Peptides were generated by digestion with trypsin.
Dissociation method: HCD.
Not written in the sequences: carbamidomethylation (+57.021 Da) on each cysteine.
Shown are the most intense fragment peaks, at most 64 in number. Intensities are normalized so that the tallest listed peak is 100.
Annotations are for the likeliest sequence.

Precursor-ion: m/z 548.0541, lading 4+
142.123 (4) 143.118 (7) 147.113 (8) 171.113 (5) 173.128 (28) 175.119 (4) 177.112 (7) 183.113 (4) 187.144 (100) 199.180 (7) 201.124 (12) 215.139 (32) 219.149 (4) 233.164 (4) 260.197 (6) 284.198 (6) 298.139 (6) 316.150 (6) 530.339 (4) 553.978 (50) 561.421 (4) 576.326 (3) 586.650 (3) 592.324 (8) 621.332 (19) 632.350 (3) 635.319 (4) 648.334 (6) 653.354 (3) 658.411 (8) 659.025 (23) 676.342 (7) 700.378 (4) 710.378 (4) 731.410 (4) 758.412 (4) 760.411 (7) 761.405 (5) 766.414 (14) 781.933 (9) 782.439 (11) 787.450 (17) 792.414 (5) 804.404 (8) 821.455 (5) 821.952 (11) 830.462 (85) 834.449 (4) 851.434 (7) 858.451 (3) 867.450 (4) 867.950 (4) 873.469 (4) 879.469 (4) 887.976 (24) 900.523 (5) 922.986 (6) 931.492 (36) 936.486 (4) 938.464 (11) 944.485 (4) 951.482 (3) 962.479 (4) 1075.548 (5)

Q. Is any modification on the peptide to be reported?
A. No modification to report.

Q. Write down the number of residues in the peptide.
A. 18 amino acid residues.

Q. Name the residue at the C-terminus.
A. Lysine, i.e. K.

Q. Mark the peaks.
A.
* 147.113 = y1 +K
* 530.339 = y4 +LRN
* 658.411 = y5 +Q
* 787.450 = y6 +E
* 900.523 = y7 +I
* 731.410 = y11 2+
* 781.933 = y12 2+ +T
* 830.462 = y13 2+ +P
* 553.978 = y13 3+
* 887.976 = y14 2+ +D
* 592.324 = y14 3+
* 931.492 = y15 2+ +S
* 621.332 = y15 3+
* 659.025 = y16 3+ +L
* 215.139 = b2 +TL
* 766.414 = b13 2+
* 821.455 = y13-H2O 2+
* 821.952 = y13-NH3 2+
* 879.469 = y14-NH3 2+
* 922.986 = y15-NH3 2+
* 710.378 = b7-H2O
* 187.144 = a2
* 173.128 = internal LS-CO
* 183.113 = internal LS-H2O
* 201.124 = internal LS
* 298.139 = internal LSD-H2O
* 316.150 = internal LSD
* 782.439 = y12 2+ M+1

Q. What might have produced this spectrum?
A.
  TLLSDPTYRELIEQLRNK	secure

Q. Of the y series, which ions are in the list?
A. y1, y4, y5, y6, y7, y11, y12, y13, y14, y15 and y16.

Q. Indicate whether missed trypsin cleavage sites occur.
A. The enzyme failed to cut after R9 and R16, giving a count of 2.

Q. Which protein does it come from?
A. Stress-induced-phosphoprotein 1 (STIP1, P31948), residues 145 to 162.

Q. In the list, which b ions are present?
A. b2 and b13.